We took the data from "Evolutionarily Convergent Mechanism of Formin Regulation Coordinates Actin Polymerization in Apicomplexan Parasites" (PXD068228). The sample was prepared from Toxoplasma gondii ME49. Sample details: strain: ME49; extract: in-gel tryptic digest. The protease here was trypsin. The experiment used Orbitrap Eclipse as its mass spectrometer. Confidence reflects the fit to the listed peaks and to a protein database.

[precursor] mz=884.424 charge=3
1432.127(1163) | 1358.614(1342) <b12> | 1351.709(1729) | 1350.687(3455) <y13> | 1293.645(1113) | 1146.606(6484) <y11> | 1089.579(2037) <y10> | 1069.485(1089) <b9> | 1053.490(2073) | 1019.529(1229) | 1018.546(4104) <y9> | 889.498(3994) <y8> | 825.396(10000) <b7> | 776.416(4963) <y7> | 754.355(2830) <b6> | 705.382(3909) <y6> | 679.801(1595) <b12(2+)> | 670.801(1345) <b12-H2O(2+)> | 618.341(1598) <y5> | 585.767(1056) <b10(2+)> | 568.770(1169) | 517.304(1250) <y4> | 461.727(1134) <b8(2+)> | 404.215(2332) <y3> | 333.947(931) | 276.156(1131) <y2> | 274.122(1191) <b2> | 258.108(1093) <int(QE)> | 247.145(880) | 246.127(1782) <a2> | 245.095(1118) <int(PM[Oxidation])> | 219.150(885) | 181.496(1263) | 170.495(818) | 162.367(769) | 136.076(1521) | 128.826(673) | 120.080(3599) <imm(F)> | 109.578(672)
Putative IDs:
* C[Carbamidomethyl]LITHEAPM[Oxidation]TMGFGAELASTIQEK	tentative
* C[Carbamidomethyl]LITHEAPMTM[Oxidation]GFGAELASTIQEK	tentative
These differ only in where the modification sits.
Taxon: Toxoplasma gondii